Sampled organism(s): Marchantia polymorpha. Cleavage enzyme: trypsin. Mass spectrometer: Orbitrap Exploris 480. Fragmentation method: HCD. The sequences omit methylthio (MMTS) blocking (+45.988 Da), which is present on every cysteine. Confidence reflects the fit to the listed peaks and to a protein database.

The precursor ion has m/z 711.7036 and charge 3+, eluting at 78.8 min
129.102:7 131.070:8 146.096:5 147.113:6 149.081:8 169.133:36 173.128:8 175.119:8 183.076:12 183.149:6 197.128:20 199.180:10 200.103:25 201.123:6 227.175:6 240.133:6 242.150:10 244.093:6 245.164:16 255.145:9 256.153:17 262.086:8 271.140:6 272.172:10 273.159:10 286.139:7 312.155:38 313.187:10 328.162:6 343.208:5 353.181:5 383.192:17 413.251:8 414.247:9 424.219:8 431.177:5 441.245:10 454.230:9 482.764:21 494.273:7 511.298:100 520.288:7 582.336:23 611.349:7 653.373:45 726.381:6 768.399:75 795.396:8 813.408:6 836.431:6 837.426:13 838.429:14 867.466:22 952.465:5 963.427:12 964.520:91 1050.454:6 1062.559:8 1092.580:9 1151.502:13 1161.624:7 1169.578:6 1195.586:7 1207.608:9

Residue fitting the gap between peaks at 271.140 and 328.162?
The match is glycine (G): gap 57.022, residue mass 57.021.

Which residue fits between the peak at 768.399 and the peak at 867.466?
A difference of 99.067 is observed; it matches valine (V), residue mass 99.068.

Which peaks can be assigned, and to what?
* 169.133 = internal PV-CO
* 173.128 = internal SI-CO
* 175.119 = y1
* 183.076 = b2-NH3
* 197.128 = internal PV
* 200.103 = b2
* 201.123 = internal SI
* 240.133 = internal AAP
* 242.150 = internal AGI
* 244.093 = internal DGA
* 255.145 = y2-NH3
* 256.153 = y5^2
* 271.140 = b3
* 272.172 = y2
* 286.139 = internal AVD
* 312.155 = internal PVD
* 313.187 = internal AGIA
* 328.162 = b4
* 343.208 = y3
* 383.192 = internal APVD
* 413.251 = a5
* 414.247 = y4
* 424.219 = b5-NH3
* 431.177 = internal DSID
* 441.245 = b5
* 454.230 = internal PVDAA
* 482.764 = y10^2
* 494.273 = b6-H2O
* 511.298 = y5
* 582.336 = y6
* 611.349 = b7
* 653.373 = y7
* 726.381 = b8
* 768.399 = y8
* 795.396 = b9-H2O
* 813.408 = b9
* 867.466 = y9
* 964.520 = y10
* 1092.580 = y12
* 1169.578 = b13
* 1207.608 = y13

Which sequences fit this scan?
AQAGIAVDSIDGAPVDAAPAAPR - secure, 99%

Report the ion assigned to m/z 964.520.
That's y10 at m/z 964.520, in other words the last 10 residues (PVDAAPAAPR), charge 1+.

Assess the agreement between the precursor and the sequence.
By calculation the m/z is 711.7027, which means an error of +1.3 ppm.

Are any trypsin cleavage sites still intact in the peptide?
Missed cleavages: none.